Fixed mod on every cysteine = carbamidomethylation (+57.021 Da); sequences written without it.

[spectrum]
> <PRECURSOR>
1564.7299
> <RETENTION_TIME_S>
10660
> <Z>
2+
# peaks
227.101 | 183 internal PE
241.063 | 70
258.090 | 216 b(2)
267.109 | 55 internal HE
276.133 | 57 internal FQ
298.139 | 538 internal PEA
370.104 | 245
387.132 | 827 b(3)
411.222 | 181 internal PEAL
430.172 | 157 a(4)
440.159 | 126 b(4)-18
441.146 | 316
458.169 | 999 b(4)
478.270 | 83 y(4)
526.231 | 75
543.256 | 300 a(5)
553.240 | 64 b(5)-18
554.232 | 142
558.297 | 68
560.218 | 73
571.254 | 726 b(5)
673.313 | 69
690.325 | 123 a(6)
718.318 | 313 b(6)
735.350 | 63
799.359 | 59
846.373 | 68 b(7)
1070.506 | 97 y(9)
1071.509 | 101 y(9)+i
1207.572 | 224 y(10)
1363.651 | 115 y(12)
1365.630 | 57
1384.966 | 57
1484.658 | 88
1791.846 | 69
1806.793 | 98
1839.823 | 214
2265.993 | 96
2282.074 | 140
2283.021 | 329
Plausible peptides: {"CPEALFQPSFLGMESAGVHETTFNSIMK": "90%"}
Modified residues: only the fixed ones; Molecular formula: C138H210N34O43S3; Explained intensity: 70%; Bonds covered: 10 of 27; Taxon: Schistosoma mansoni; Precursor neutral mass: 3127.445 Da

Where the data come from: Sample species: Schistosoma mansoni. Recorded for this sample: material: male head; time: adult, 45 days after mouse infection; sex: male. Protein digestion was performed with trypsin.